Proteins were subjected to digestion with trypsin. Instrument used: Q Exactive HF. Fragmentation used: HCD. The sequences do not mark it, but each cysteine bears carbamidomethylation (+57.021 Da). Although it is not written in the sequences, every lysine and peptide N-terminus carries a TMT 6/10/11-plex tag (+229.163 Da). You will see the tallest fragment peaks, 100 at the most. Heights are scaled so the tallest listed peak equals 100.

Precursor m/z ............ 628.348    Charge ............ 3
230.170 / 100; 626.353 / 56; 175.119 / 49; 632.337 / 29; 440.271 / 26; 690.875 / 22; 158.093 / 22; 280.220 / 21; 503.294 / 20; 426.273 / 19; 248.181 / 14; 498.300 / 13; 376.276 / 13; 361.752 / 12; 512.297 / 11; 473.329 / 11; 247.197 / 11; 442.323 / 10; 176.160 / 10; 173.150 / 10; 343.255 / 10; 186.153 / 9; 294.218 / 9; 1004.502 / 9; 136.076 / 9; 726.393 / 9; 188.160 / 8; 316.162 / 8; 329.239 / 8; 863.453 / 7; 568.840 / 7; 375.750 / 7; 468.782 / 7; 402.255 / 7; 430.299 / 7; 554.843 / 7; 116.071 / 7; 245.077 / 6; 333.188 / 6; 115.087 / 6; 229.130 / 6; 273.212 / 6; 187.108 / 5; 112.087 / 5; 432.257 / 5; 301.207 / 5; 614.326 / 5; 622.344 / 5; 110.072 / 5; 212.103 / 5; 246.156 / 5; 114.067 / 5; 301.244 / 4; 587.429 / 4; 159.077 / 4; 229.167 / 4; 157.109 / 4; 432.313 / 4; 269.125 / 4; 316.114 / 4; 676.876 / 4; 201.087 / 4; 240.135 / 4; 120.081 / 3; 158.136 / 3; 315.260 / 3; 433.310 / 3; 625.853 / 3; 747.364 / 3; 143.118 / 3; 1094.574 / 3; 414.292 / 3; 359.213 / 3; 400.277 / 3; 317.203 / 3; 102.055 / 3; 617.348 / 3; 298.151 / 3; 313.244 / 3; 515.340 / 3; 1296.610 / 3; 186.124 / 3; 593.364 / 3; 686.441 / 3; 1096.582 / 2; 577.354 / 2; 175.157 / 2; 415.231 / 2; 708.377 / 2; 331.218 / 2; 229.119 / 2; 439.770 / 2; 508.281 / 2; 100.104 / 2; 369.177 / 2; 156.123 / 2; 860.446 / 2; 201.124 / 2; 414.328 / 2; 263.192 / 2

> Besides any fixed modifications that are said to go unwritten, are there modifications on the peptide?
Modifications to report: none.

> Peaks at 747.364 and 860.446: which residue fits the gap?
The observed gap, 113.082, agrees with the residue mass of leucine or isoleucine (L/I), 113.084.

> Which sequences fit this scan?
KYEGSLDEAVSAR - 99%

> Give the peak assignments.
  175.119 y1
  246.156 y2
  333.188 y3
  432.257 y4
  503.294 y5
  632.337 y6
  747.364 y7
  860.446 y8
  1004.502 y10
  1296.610 y12
  587.429 b1
  294.218 b1²⁺
  375.750 b2²⁺
  440.271 b3²⁺
  468.782 b4²⁺
  512.297 b5²⁺
  568.840 b6²⁺
  626.353 b7²⁺
  690.875 b8²⁺
  726.393 b9²⁺
  157.109 y1-H2O
  158.093 y1-NH3
  229.130 y2-NH3
  316.162 y3-NH3
  415.231 y4-NH3
  614.326 y6-H2O
  617.348 b7-H2O²⁺
  622.344 p-H2O³⁺
  159.077 SA internal
  187.108 VS internal
  201.087 EA internal
  201.124 SL internal
  229.119 LD internal
  245.077 DE internal
  316.114 DEA internal
  102.055 Imm-E
  112.087 Imm-R-NH3
  136.076 Imm-Y
  230.170 intact tag

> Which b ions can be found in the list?
b1, b2, b3, b4, b5, b6, b7, b8 and b9.

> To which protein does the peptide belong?
Ribosome recycling factor domain-containing protein (EHUX00137_LOCUS30397, A0A7S3T2C2), residues 251 to 263 (shared; other genes: 2).

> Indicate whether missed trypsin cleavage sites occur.
It contains 1, located after K1.